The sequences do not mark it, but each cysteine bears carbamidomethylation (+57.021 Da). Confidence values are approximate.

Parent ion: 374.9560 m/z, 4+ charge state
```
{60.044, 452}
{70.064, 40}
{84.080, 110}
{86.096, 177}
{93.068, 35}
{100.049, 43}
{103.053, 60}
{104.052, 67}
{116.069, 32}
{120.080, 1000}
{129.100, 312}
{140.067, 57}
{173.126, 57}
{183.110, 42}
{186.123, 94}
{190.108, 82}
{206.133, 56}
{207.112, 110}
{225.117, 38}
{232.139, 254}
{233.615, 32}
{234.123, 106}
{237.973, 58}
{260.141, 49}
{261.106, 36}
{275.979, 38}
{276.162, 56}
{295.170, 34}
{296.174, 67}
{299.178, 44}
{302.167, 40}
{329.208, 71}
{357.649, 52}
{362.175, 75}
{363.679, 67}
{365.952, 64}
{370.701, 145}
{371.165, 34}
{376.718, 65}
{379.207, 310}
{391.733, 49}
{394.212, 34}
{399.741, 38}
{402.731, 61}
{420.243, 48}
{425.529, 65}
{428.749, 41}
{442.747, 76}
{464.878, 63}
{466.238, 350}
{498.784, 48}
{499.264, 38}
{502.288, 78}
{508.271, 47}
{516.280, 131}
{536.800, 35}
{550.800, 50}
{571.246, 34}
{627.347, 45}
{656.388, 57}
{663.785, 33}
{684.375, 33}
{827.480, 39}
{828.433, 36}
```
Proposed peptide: GKKPWSLSFSFGR
Certainty: 0.99
PTMs: none
Calculated monoisotopic mass: 1495.7936 Da
Bonds covered: 7 of 12
Neutral mass: 1495.795 Da
Peak identities:
m/z 60.044: Imm-S
m/z 70.064: Imm-P
m/z 84.080: Imm-K-NH3
m/z 86.096: Imm-L/I
m/z 120.080: Imm-F
m/z 186.123: b2
m/z 190.108: y3 2+
m/z 232.139: y2
m/z 299.178: b5 2+
m/z 362.175: y3-NH3
m/z 370.701: parent-NH3 4+
m/z 379.207: y3
m/z 442.747: b8 2+
m/z 466.238: y4
m/z 499.264: int. KPWS
m/z 516.280: b9 2+
m/z 550.800: b10-H2O 2+
m/z 656.388: a6
m/z 684.375: b6

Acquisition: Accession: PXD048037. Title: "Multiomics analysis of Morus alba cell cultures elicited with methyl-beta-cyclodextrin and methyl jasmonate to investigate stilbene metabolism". Derived from Morus alba. Sample conditions: material: suspension culture cells; extract: total protein, phenol extraction, tryptic digest. Digest: trypsin. Spectra were recorded on 6550 iFunnel Q-TOF LC/MS using CID fragmentation.